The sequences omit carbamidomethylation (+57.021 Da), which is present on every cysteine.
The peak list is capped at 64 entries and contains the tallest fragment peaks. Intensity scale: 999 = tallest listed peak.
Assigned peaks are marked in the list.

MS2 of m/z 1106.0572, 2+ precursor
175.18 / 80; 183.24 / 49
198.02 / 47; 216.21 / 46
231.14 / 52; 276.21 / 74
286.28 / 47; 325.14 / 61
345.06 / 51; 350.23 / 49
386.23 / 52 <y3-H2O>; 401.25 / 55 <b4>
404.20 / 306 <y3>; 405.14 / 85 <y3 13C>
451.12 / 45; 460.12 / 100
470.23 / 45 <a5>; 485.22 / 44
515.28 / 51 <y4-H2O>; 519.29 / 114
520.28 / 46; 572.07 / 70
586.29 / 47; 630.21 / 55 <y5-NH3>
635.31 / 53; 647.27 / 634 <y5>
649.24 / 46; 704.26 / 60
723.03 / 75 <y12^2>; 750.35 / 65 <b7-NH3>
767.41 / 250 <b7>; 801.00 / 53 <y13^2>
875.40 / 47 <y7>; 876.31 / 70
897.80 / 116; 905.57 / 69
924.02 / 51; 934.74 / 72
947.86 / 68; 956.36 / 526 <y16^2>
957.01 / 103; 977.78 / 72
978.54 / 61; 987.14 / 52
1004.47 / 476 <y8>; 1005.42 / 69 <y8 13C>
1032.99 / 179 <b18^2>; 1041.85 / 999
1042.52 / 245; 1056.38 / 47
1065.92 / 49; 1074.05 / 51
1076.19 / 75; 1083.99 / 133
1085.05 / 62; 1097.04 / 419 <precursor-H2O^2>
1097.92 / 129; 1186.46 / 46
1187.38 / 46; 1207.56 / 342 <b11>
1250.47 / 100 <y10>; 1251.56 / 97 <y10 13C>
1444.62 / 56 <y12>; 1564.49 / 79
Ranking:
- GLETPLRPPMDELDNETRK (confidence 0.99)
Modifications: none; Elemental formula: C93H155N27O33S; Theoretical neutral mass: 2210.1001 Da; Error: -0.1 ppm; Bond coverage: 10 of 18; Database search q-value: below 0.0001; Neutral mass: 2210.100 Da

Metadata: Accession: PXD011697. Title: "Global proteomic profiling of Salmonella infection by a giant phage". The analysed material came from Salmonella phage SPN3US. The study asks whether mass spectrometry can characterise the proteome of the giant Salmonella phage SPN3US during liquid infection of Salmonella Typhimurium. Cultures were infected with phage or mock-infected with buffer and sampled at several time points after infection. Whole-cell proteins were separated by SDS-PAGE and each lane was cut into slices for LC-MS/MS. The proteins underwent trypsin digestion. Mass spectrometer: Orbitrap Fusion Lumos. Fragment tolerance: 0.5 m/z.